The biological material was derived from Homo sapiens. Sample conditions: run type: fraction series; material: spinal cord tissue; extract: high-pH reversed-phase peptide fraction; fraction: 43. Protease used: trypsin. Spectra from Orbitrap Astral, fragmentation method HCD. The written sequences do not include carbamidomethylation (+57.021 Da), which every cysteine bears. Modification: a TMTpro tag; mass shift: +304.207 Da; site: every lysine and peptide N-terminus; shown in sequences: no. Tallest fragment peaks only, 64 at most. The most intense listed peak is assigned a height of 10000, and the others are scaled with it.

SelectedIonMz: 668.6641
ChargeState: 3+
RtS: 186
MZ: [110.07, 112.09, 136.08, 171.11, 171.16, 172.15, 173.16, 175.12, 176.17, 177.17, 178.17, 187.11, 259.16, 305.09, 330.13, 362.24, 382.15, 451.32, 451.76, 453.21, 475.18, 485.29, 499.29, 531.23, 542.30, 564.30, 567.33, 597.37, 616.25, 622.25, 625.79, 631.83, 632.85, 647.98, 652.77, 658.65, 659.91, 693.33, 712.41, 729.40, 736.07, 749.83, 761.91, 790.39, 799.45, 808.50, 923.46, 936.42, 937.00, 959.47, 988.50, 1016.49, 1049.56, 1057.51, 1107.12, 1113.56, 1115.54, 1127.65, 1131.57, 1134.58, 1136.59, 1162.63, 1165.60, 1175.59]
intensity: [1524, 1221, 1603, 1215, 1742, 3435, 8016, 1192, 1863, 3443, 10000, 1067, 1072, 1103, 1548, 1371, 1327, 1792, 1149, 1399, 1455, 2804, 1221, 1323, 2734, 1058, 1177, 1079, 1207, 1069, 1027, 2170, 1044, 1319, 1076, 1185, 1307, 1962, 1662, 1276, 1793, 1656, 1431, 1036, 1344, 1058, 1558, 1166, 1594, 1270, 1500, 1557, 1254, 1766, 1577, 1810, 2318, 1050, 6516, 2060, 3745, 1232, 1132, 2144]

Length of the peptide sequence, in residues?
It contains 18 residues.

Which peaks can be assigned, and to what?
y1+ +R 175.12 | y5+ 485.29 | y6+ +G 542.30 | y8+ +GL 712.41 | y9+ +S 799.45 | y10+ +C 959.47 | y11+ +G 1016.49 | y12+ +P 1113.56 | b1+ +G 362.24 | b3+ +DS 564.30 | b4+ +E 693.33 | b5+ +P 790.39 | b7+ +TP 988.50 | Imm-R-NH3 112.09

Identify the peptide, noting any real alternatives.
1. GDSEPTPGCSGLGPGGVR (prob. 0.99)